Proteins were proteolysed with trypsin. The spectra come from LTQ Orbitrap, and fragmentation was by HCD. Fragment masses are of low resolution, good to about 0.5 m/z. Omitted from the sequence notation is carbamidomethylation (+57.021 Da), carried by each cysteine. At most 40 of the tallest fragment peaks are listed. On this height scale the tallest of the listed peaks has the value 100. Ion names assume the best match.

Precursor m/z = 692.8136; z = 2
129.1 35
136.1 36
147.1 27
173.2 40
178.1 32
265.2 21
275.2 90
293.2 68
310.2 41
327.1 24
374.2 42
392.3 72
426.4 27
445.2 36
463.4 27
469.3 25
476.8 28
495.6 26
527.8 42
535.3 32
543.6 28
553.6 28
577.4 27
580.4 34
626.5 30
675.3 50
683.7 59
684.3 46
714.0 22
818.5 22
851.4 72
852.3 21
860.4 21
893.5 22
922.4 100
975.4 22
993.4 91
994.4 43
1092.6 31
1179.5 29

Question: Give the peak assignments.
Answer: 922.4 [y(8)] | 993.4 [y(9)] | 275.2 [b(2)-H2O] | 392.3 [b(3)] | 851.4 [y(7)] | 293.2 [b(2)] | 683.7 [parent-H2O(2+)] | 994.4 [y(9) 13C] | 374.2 [b(3)-H2O] | 310.2 [y(2)] | 136.1 [imm Y] | 445.2 [b(4)-H2O] | 129.1 [y(1)-H2O] | 178.1 [a(1)] | 1092.6 [y(10)] | 1179.5 [y(11)] | 147.1 [y(1)] | 426.4 [y(7)(2+)] | 463.4 [b(4)] | 975.4 [y(9)-H2O] | 265.2 [a(2)] | 852.3 [y(7) 13C]

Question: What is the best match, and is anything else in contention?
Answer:
1) [+42.0106]-YSVAAHMDGTYK | 85%